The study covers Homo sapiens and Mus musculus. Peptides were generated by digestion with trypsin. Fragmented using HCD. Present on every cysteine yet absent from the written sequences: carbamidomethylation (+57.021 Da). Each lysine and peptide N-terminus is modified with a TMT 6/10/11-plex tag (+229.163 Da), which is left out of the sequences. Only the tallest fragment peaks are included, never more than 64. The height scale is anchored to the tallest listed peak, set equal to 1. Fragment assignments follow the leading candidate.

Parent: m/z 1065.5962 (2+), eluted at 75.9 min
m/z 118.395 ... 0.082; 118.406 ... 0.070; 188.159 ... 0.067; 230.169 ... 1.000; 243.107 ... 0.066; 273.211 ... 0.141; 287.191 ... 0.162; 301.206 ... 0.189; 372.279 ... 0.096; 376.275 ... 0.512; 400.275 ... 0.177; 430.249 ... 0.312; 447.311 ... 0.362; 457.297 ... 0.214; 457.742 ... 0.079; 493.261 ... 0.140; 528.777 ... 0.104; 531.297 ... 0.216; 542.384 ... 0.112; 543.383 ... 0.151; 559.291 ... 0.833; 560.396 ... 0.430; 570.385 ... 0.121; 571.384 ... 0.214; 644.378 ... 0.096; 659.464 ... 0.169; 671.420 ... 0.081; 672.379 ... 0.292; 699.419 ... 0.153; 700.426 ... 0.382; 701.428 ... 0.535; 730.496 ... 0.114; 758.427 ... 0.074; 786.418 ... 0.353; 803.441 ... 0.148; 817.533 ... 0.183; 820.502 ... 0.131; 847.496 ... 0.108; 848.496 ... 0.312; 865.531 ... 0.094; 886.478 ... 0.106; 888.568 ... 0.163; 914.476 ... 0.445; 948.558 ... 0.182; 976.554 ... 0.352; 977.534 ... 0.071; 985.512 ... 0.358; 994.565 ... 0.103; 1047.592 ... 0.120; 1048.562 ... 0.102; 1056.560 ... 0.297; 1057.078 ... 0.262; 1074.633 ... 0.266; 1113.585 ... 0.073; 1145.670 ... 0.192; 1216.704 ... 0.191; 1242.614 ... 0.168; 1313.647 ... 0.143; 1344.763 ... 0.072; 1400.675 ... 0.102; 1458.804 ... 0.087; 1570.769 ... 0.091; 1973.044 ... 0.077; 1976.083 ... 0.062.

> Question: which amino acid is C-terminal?
Lysine, i.e. K.

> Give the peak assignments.
376.275: y1 +K, 447.311: y2 +A, 560.396: y3 +L, 659.464: y4 +V, 730.496: y5 +A, 817.533: y6 +S, 888.568: y7 +A, 1074.633: y9 +GE, 1145.670: y10 +A, 1216.704: y11 +A, 1344.763: y12 +Q, 1458.804: y13 +N, 301.206: b1 +A, 430.249: b2 +E, 559.291: b3 +Q[Deamidated], 672.379: b4 +I, 786.418: b5 +N, 914.476: b6 +Q, 985.512: b7 +A, 1056.560: b8 +A, 1242.614: b10 +GE, 1313.647: b11 +A, 1400.675: b12 +S, 542.384: y3-H2O, 273.211: a1, 531.297: a3, 644.378: a4, 758.427: a5, 886.478: a6, 1057.078: prec-NH3^2, 243.107: internal-NQ, 230.169: whole tag

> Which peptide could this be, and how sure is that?
#1 AEQ[Deamidated]INQAAGEASAVLAK, 0.99

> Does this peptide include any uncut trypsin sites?
The peptide contains none.

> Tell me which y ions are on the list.
y1, y2, y3, y4, y5, y6, y7, y9, y10, y11, y12 and y13.